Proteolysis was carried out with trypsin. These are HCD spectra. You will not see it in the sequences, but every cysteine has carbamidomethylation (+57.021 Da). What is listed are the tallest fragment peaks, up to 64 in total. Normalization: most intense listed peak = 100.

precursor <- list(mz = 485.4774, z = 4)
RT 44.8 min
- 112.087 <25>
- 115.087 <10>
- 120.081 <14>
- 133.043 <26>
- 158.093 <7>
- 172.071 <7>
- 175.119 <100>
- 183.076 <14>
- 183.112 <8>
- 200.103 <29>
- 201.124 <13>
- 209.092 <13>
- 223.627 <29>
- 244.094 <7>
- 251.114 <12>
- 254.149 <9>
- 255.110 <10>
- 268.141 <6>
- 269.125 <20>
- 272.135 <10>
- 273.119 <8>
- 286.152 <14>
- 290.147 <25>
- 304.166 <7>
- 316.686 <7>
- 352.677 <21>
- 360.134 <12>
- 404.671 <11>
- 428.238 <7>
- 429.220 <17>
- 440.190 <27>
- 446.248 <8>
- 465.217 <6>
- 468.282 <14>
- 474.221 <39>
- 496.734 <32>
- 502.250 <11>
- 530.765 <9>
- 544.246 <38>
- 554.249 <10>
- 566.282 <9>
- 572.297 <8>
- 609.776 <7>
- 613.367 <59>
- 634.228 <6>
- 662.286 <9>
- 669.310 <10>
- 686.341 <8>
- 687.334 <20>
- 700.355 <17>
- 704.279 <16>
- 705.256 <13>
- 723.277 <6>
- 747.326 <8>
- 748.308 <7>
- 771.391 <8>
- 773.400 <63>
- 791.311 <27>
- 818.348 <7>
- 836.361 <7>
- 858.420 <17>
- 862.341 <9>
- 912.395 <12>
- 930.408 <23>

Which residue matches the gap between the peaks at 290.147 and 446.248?
The gap amounts to 156.101; the matching residue is arginine (R) at residue mass 156.101.

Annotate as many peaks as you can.
- 175.12: y1
- 474.22: b7^2
- 544.25: y4-NH3
- 496.73: y8^2
- 223.63: y3^2
- 791.31: y6-NH3
- 440.19: y7^2
- 133.04: immonium C(cam)
- 290.15: y2
- 112.09: immonium R-NH3
- 930.41: b7-NH3
- 352.68: b5^2
- 269.13: b2-NH3
- 429.22: y3-NH3
- 704.28: y5-NH3
- 286.15: b2
- 120.08: immonium F
- 404.67: y6^2
- 554.25: y9^2
- 272.14: y2-H2O
- 530.77: b8^2
- 566.28: b9^2
- 862.34: y7-NH3
- 572.30: b4-NH3
- 747.33: b12^2
- 446.25: y3
- 273.12: y2-NH3
- 686.34: b5-H2O
- 428.24: y3-H2O
- 244.09: int. DQ
- 158.09: y1-NH3
- 465.22: b7-H2O^2
- 268.14: b2-H2O

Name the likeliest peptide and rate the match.
ERFRDQDLASCDRDR, 99%

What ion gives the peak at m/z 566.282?
m/z 566.282 represents b9^2, namely the first 9 residues (ERFRDQDLA), charge 2+.

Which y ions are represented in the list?
y1, y2, y3, y6, y7, y8 and y9.

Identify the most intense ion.
It is y1 at m/z 175.119: the last residue (R), charge 1+.

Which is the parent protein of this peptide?
Putative RNA-binding protein Luc7-like 2 (LUC7L2, Q9Y383), residues 338 to 352.